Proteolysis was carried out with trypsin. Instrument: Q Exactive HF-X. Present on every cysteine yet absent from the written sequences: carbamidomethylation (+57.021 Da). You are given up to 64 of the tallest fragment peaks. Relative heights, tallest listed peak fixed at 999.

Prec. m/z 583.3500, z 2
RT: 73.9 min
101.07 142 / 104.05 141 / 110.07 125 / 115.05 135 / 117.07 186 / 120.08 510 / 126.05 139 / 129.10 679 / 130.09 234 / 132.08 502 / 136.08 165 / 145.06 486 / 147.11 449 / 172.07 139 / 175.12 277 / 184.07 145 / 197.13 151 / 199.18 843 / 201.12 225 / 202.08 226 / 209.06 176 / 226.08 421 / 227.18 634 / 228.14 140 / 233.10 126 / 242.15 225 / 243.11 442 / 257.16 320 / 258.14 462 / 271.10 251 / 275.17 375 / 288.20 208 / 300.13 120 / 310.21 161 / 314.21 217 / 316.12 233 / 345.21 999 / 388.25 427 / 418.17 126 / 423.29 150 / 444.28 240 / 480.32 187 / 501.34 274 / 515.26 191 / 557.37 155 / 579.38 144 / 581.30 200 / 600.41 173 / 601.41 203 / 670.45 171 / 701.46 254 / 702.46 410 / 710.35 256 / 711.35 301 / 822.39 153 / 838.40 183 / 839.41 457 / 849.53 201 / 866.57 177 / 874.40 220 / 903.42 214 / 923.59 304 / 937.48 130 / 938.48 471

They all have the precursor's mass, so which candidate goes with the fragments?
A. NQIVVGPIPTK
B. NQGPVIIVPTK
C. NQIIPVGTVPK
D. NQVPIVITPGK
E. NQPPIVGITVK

Final answer: B, NQGPVIIVPTK. Counting the matched b and y ions gives 4 for A, 9 for B, 4 for C, 3 for D and 3 for E.

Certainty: 0.99
Annotated peaks:
ion	m/z
immonium Q	101.07
y1-18	129.10
y1-17	130.09
y1	147.11
b2-17	226.08
b2	243.11
b3	300.13
internal PVI	310.21
y3	345.21
internal PVII	423.29
y4	444.28
y5	557.37
y6	670.45
y8-17	849.53
y8	866.57
y9	923.59